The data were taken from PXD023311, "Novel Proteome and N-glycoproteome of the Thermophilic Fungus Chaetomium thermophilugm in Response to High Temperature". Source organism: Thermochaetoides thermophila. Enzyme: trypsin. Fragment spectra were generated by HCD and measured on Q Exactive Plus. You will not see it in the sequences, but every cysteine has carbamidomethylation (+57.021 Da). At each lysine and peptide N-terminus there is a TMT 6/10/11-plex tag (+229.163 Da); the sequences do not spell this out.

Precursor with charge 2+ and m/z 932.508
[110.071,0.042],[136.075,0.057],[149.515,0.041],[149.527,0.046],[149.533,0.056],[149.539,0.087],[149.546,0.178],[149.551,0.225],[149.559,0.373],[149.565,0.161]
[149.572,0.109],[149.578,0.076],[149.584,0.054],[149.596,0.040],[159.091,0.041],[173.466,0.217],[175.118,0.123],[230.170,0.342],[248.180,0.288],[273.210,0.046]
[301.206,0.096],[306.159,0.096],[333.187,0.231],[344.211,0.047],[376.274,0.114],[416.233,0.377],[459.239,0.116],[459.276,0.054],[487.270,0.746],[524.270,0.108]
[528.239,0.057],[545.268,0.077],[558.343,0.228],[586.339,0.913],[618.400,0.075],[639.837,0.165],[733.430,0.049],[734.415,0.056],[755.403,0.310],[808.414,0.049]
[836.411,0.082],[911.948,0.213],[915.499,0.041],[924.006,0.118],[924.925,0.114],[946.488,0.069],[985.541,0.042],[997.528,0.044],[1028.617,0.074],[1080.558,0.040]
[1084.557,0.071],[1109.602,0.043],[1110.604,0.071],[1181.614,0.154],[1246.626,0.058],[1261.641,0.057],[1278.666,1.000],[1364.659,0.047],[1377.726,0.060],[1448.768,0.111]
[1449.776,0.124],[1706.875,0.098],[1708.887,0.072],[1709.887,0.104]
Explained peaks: {"y1": 175.12, "tag ion": 230.17, "a1": 273.21, "b1": 301.21, "y3": 333.19, "b2": 416.23, "a3": 459.28, "b3": 487.27, "internal-PPSLE": 524.27, "y5-NH3": 528.24, "y5": 545.27, "a4": 558.34, "b4": 586.34, "y12++": 639.84, "y7": 755.40, "y9": 997.53, "y10": 1084.56, "b9": 1109.60, "y11": 1181.61, "y12-NH3": 1261.64, "y12": 1278.67, "y13": 1377.73, "y14": 1448.77, "y14 isotope": 1449.78}
Top candidate: ADAVPPSLEPLPDSAR (confidence 90%)
PTMs: only the fixed ones
Intensity explained: 58%
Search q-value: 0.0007
Source protein: UDP-N-acetylglucosamine diphosphorylase (CTHT_0058610, G0SCW5)
Residues: 69-84
Residues the ladder does not order: L8-E9, P10-L11, P12-D13, S14-A15